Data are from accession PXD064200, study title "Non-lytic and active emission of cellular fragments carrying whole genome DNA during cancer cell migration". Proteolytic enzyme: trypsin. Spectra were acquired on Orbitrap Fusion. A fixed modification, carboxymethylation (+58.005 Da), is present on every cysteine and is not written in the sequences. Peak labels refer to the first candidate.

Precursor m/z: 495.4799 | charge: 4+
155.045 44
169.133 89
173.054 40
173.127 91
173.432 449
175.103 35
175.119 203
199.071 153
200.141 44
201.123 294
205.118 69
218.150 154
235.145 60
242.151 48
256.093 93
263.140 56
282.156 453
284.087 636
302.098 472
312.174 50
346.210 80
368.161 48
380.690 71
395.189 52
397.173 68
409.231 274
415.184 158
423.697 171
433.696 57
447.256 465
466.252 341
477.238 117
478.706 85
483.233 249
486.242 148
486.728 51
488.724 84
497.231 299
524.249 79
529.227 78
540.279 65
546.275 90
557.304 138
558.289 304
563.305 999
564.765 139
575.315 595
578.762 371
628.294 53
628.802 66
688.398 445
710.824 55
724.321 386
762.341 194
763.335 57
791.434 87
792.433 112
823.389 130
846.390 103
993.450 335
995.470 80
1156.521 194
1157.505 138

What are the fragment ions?
y1 +R	175.119
y2 +H	312.174
y3 +P	409.231
y3++	205.118
y4 +G	466.252
y5 +P	563.305
y5++	282.156
y6 +C	724.321
y7 +V	823.389
b2 +VT	201.123
b5 +HAH	546.275
b7++ +NE	395.189
b8 +G	846.390
b8++	423.697
b9 +F	993.450
b9++	497.231
b10 +Y	1156.521
b10++	578.762
b11++ +V	628.294
b8-NH3++	415.184
b9-NH3++	488.724
a2	173.127
internal YV-CO	235.145
internal YV	263.140
internal GFY	368.161

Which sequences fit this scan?
  VTHAHNEGFYVCPGPHR 0.99

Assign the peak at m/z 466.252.
The m/z 466.252 peak is y4, meaning the last 4 residues (GPHR), charge 1+.